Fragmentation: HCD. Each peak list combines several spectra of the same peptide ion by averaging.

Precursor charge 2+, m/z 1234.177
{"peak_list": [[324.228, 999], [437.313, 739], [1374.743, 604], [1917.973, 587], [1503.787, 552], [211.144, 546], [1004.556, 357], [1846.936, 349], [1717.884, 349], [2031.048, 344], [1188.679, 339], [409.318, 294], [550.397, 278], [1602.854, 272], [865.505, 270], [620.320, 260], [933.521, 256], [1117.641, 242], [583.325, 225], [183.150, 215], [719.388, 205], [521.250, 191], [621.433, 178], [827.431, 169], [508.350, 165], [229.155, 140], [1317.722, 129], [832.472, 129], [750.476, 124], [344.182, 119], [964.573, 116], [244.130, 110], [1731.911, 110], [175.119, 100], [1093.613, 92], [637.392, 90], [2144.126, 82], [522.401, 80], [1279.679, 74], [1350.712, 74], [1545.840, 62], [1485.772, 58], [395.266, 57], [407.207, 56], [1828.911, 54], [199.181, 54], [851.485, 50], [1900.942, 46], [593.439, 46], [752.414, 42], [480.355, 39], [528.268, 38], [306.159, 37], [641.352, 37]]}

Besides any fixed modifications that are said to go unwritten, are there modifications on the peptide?
No, none.

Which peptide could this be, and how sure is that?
{"PLLIIAEDVEGEALATLVVNTMR": "high"}

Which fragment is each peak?
175.119 y1 | 183.150 a2 | 211.144 b2 | 306.159 y2 | 324.228 b3 | 407.207 y3 | 409.318 a4 | 437.313 b4 | 521.250 y4 | 522.401 a5 | 550.397 b5 | 593.439 a6 | 620.320 y5 | 621.433 b6 | 719.388 y6 | 750.476 b7 | 832.472 y7 | 865.505 b8 | 933.521 y8 | 964.573 b9 | 1004.556 y9 | 1093.613 b10 | 1117.641 y10 | 1188.679 y11 | 1279.679 b12 | 1317.722 y12 | 1350.712 b13 | 1374.743 y13 | 1485.772 y14-H2O | 1503.787 y14 | 1602.854 y15 | 1717.884 y16 | 1828.911 y17-H2O | 1846.936 y17 | 1900.942 y18-NH3 | 1917.973 y18 | 2031.048 y19 | 2144.126 y20